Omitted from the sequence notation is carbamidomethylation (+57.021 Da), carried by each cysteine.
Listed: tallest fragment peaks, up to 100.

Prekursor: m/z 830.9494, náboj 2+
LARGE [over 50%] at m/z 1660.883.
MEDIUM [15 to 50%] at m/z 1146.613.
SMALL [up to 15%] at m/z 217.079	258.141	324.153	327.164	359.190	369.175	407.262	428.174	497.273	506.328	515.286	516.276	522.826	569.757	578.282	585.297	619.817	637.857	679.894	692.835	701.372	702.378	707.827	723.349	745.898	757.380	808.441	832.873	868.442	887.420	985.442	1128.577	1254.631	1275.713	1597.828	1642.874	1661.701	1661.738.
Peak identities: 258.141 [b(3)]; 369.175 [b(4)-H2O]; 407.262 [y(3)]; 428.174 [internal-PENS]; 497.273 [b(5)-H2O]; 506.328 [y(4)]; 515.286 [b(5)]; 516.276 [y(9)-H2O(2+)]; 578.282 [b(11)(2+)]; 637.857 [y(11)(2+)]; 692.835 [b(13)-NH3(2+)]; 702.378 [y(12)(2+)]; 745.898 [y(13)(2+)]; 1146.613 [y(10)]; 1254.631 [b(12)]; 1660.883 [precursor]
Call: GLSEKPENSNVVFLK (90%)
Calculated monoisotopic mass: 1659.8832 Da
Precursor error: +0.6 ppm
Explained intensity: 76%
Backbone bonds with an ion: 6 of 14
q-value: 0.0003
Observed mass: 1659.884 Da
Order not shown by the fragments: G1-L2, P6-V11, F13-K15

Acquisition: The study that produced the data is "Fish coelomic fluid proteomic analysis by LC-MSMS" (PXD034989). The digest was prepared with trypsin. What were the spectra measured on? timsTOF Pro.